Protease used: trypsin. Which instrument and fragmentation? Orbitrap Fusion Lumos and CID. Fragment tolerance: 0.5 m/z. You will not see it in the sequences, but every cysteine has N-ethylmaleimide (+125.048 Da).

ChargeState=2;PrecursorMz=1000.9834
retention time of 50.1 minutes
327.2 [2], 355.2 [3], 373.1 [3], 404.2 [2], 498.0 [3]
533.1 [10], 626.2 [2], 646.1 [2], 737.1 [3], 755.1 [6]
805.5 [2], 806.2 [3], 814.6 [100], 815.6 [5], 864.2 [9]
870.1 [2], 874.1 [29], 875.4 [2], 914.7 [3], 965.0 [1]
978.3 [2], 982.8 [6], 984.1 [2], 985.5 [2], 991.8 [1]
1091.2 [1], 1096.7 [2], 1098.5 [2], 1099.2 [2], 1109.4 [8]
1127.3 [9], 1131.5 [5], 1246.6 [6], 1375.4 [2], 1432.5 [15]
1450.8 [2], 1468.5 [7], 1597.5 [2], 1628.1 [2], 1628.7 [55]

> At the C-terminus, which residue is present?
R (arginine).

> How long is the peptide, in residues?
Length: 18 residues.

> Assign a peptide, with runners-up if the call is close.
ATTVPVGEDQEPMIEQTR
Assignment confidence: firm, 99%

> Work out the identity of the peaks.
355.2  b4-H2O
373.1  b4
404.2  y3
533.1  y4
626.2  b7
646.1  y5
737.1  b8-H2O
755.1  b8
814.6  y14(2+)
864.2  y15(2+)
874.1  y7
914.7  y16(2+)
1109.4  b11-H2O
1127.3  b11
1131.5  y9
1246.6  y10
1375.4  y11
1432.5  y12
1468.5  b14
1597.5  b15
1628.7  y14

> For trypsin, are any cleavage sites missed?
No, none.

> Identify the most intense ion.
m/z 814.6 corresponds to y14(2+), i.e. the last 14 residues (PVGEDQEPMIEQTR), charge 2+.

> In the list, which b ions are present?
b4, b7, b8, b11, b14 and b15.